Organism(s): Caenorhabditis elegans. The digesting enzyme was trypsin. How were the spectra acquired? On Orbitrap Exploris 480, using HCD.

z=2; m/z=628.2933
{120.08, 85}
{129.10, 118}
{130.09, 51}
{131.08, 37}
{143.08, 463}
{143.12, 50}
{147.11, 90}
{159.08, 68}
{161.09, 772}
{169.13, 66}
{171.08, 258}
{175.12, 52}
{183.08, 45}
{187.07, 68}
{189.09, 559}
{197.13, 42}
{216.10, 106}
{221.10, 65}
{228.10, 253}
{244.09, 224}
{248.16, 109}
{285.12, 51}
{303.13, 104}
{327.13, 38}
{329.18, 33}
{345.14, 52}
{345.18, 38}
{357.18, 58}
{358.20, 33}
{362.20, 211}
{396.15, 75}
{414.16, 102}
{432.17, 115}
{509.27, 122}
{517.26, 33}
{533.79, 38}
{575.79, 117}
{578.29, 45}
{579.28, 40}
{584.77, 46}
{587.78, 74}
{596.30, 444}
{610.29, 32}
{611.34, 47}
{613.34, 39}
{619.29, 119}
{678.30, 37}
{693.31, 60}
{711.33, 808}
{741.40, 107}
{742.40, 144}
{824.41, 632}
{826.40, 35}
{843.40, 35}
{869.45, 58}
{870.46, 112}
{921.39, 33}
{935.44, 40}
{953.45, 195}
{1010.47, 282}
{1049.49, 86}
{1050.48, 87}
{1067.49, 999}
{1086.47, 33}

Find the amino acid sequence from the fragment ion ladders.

Since the precursor at m/z 628.2933 has charge 2+, its neutral mass is 1254.572 Da.

y series | from C-terminus | start H2O + H+ (19.018):
y1 147.11: +128.09 = K
y2 248.16: +101.05 = T
y3 362.20: +114.04 = N
y4 509.27: +147.07 = F
y5 596.30: +87.03 = S
y6 711.33: +115.03 = D
y7 824.41: +113.08 = L/I
y8 953.45: +129.04 = E
y9 1010.47: +57.02 = G
y10 1067.49: +57.02 = G
Beyond the last y ion, up to the whole peptide (MH+): 188.09 = possibly S + T

b series read N-terminus first; origin at a proton (1.007):
b2 189.09: +188.08 = possibly S + T
b? 303.13: +114.04 = a mass that would fit N, or G + G
b? 432.17: +129.04 = E

What the steps support is <gap 188.08>GGELDSFNTK; they leave the rest open. L = Leu or Ile.

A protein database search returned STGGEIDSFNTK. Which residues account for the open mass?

188.08 = ST (calculated 188.080)
Its calculated mass is 1254.573 Da, and the precursor gives 1254.572.

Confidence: 99%
Peak labels: 120.08 Imm-F; 129.10 y1-H2O; 130.09 y1-NH3; 131.08 internal TG-CO; 147.11 y1; 159.08 internal TG; 161.09 a2; 171.08 b2-H2O; 187.07 internal GE; 189.09 b2; 216.10 internal NT; 228.10 b3-H2O; 244.09 internal GGE; 248.16 y2; 285.12 b4-H2O; 303.13 b4; 345.14 internal TGGE; 362.20 y3; 414.16 b5-H2O; 432.17 b5; 509.27 y4; 578.29 y5-H2O; 584.77 y11(2+); 596.30 y5; 619.29 precursor-H2O(2+); 711.33 y6; 824.41 y7; 935.44 y8-H2O; 953.45 y8; 1010.47 y9; 1049.49 y10-H2O; 1050.48 y10-NH3; 1067.49 y10